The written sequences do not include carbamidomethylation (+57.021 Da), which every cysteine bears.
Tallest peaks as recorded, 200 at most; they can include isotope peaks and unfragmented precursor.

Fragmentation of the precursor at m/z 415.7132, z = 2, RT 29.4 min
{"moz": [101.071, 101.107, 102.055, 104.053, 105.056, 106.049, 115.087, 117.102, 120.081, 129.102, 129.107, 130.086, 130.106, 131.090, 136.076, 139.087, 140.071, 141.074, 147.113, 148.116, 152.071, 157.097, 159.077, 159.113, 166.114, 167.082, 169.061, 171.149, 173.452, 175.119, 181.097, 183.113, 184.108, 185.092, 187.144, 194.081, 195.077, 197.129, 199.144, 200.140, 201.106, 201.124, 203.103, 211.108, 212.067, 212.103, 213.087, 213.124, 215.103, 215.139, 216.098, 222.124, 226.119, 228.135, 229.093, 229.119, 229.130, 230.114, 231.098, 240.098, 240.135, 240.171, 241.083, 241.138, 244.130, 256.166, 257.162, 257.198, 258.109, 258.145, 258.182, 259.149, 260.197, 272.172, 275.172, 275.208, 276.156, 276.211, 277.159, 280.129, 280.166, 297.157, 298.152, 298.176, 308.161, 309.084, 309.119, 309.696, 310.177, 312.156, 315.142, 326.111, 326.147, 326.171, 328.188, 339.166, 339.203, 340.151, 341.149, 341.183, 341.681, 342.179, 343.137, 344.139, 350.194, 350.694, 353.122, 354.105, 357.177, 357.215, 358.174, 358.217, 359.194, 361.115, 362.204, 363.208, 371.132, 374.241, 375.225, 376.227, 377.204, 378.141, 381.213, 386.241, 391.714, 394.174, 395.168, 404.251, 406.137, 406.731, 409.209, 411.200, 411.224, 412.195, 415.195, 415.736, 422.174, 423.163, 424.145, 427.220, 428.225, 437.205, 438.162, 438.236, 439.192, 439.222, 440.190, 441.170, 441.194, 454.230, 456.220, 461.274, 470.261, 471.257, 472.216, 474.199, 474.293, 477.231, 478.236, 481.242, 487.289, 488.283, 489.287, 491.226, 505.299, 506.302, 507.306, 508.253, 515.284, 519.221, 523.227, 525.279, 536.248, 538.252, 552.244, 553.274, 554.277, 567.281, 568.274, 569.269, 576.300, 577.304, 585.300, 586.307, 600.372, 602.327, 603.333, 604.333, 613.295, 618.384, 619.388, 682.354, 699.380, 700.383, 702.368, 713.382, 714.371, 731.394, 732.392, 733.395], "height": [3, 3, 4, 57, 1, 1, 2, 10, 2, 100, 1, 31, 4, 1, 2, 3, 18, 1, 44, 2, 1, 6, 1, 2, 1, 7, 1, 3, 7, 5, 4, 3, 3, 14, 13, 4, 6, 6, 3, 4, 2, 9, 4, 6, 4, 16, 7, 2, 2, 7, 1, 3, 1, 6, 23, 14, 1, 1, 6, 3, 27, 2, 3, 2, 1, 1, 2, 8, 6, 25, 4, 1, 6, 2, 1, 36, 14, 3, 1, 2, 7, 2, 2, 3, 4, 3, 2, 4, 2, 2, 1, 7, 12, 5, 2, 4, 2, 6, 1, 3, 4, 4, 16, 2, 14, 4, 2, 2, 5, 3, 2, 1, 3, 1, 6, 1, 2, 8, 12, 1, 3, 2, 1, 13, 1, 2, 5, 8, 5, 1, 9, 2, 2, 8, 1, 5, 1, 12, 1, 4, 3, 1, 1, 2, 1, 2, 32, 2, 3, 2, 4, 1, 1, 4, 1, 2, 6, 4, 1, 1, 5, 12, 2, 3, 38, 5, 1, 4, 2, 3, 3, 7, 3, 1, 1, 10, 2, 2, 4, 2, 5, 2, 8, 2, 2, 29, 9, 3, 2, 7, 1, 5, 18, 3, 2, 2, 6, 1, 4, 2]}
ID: MPNNNIK
Confidence: 99%
Not ruled out: none found
Modified residues: none | Molecular formula: C34H59N11O11S | Calculated monoisotopic mass: 829.4116 Da | Matched intensity: 38% | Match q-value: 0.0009 | Observed mass: 829.412 Da | Stretches of unproven order: none
Peaks accounted for: 101.11 -> immonium K, 104.05 -> immonium M, 105.06 -> immonium M M+1, 129.10 -> y1-18, 130.09 -> y1-17, 130.11 -> y1-18 M+1, 131.09 -> y1-17 M+1, 147.11 -> y1, 148.12 -> y1 M+1, 201.11 -> a2, 260.20 -> y2, 326.15 -> int. PNN, 341.68 -> y6-17^2+, 342.18 -> int. NNI, 343.14 -> int. NNN, 344.14 -> int. NNN M+1, 350.19 -> y6^2+, 350.69 -> y6^2+ M+1, 357.22 -> y3-17, 358.22 -> y3-17 M+1, 374.24 -> y3, 440.19 -> int. PNNN, 441.19 -> int. PNNN M+1, 456.22 -> int. NNNI, 471.26 -> y4-17, 488.28 -> y4, 489.29 -> y4 M+1, 553.27 -> int. PNNNI, 554.28 -> int. PNNNI M+1, 585.30 -> y5-17, 586.31 -> y5-17 M+1, 602.33 -> y5, 603.33 -> y5 M+1, 604.33 -> y5 M+2, 682.35 -> y6-17, 699.38 -> y6, 700.38 -> y6 M+1

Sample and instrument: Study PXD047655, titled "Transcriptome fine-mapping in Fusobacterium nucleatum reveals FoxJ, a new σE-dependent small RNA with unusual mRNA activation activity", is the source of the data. Sample organism: Fusobacterium nucleatum subsp. nucleatum ATCC 23726. The peptides come from proteins digested with trypsin. Mass spectrometer Orbitrap Fusion, fragmentation HCD.